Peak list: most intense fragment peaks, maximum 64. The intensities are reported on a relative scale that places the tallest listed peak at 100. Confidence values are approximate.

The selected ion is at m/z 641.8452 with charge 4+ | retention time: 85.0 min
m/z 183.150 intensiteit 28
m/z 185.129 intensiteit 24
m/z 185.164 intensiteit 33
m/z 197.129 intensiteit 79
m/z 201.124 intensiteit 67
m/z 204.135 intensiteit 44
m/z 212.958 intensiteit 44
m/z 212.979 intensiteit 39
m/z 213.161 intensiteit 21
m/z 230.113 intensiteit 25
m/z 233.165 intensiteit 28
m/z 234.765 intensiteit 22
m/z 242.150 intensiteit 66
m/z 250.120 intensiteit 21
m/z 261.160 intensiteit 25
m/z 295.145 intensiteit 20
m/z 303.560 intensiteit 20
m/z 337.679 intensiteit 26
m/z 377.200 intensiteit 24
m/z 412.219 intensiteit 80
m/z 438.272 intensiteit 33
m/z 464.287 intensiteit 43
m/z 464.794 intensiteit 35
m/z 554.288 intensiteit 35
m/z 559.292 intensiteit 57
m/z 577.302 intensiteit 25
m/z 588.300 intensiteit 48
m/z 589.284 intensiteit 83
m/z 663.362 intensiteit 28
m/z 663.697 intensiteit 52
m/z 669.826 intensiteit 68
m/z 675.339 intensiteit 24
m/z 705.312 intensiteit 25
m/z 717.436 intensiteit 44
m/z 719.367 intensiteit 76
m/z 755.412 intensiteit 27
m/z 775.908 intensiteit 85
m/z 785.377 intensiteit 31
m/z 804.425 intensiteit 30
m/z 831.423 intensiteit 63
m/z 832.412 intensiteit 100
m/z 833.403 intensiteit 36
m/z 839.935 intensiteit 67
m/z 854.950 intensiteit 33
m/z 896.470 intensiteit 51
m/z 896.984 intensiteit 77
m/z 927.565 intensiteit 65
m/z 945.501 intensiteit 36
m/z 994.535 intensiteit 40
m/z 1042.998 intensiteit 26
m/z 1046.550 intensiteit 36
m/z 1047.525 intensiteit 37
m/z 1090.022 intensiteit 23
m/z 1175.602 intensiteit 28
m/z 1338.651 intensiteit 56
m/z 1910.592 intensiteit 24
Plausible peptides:
  TGAFSIPVIQIVYETLKDQQEGK: 99%
Modified residues: none
Backbone bonds with an ion: 13 of 22
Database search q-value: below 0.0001
From protein: ATP-dependent RNA helicase DDX1 (DDX1, Q0IIK5)
Location: 53-75
Protein's organism: Bos taurus
Peak annotations: VI-CO internal (185.164), PV internal (197.129), SI internal (201.124), y(2) (204.135), VI internal (213.161), b(3) (230.113), IQ internal (242.150), y(5)²⁺ (295.145), PVIQ internal (438.272), b(6)-H2O (559.292), b(6) (577.302), y(10)²⁺ (588.300), y(5) (589.284), y(17)³⁺ (663.362), y(17)³⁺ isotope (663.697), y(11)²⁺ (669.826), y(12)²⁺ (719.367), b(8)-H2O (755.412), y(13)²⁺ (775.908), y(14)-NH3²⁺ (831.423), y(7) (832.412), y(14)²⁺ (839.935), y(15)²⁺ (896.470), y(8) (945.501), y(17)²⁺ (994.535), y(9) (1046.550), y(10) (1175.602), y(11) (1338.651)

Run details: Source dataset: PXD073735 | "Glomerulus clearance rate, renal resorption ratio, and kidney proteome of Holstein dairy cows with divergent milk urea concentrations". This one is from Bos taurus. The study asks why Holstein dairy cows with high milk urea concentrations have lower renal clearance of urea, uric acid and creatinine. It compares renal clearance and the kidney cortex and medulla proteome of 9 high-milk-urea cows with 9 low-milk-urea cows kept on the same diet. Experimental condition: strain: German Holstein; material: kidney cortex and medulla; medium: total mixed ration, 15% crude protein. Enzyme used for proteolysis: trypsin. Analysis was carried out on Q Exactive HF.